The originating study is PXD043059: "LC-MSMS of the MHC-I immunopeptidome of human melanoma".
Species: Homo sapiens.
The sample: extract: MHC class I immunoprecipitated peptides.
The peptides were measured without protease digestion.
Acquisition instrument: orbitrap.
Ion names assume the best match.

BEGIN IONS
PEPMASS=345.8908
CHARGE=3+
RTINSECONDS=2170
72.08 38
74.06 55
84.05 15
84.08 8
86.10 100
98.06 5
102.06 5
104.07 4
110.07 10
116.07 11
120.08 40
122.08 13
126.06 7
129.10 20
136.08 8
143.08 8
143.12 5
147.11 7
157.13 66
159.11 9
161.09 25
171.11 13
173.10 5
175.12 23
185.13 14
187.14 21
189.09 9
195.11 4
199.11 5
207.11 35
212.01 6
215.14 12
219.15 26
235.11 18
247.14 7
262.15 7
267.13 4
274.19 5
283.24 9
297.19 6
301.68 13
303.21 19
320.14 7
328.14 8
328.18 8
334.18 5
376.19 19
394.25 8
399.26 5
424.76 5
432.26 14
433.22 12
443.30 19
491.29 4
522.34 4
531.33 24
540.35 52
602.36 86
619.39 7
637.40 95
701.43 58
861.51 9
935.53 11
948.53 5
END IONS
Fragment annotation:
y1++: 74.06
immonium K-NH3: 84.08
immonium L/I: 86.10
y1-H2O: 129.10
y1: 147.11
a2: 157.13
b2: 185.13
int(PAK): 297.19
int(PPAK): 394.25
b4: 399.26
y4: 443.30
y5: 540.35
y6: 637.40
Candidate: AIITPPPAKK
Match probability: 0.99
Close rivals: none close
Mass error: +1.7 ppm
Bond coverage: 5 of 9
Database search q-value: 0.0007
Looks chimeric with: TSFVAVEKR (3+, m/z 346.20): y1 175.12, b2 189.09, y2 303.21, y3 432.26, y4 531.33, y5 602.36, y6 701.43, y8 935.53